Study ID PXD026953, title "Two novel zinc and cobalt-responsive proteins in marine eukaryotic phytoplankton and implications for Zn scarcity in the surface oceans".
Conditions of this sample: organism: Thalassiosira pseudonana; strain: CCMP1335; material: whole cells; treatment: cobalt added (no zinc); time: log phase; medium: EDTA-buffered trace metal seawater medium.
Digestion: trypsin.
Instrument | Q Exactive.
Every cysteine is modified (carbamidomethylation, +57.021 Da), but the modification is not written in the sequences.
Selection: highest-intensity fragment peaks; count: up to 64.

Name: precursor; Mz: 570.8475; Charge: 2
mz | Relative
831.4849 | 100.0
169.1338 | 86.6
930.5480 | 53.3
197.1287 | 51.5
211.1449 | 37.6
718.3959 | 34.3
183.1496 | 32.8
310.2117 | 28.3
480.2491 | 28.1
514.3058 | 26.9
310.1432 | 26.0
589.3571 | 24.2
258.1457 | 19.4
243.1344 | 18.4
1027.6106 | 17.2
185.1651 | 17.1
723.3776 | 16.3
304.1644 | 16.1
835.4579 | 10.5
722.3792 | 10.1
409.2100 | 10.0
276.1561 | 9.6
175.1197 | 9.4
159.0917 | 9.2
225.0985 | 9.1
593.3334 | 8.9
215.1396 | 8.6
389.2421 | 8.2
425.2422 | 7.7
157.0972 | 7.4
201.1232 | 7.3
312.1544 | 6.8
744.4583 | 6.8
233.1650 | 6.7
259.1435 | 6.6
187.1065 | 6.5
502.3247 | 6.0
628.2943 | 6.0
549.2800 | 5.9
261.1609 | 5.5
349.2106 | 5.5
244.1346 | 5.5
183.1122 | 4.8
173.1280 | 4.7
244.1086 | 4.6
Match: LPVIESLLEK (0.65); or IPVIESLIEK (0.30)
Mass alone cannot separate the I and L versions.
Fragment ions (top candidate): 169.13 -> internal PV-CO, 173.13 -> internal SL-CO, 183.11 -> internal SL-H2O, 183.15 -> a_2, 197.13 -> internal PV, 201.12 -> internal SL, 211.14 -> b_2, 215.14 -> internal IE-CO, 243.13 -> internal IE, 258.15 -> y_2-H2O, 276.16 -> y_2, 310.21 -> b_3, 389.24 -> y_3, 502.32 -> y_4, 514.31 -> y_9^2+, 589.36 -> y_5, 718.40 -> y_6, 831.48 -> y_7, 930.55 -> y_8, 1027.61 -> y_9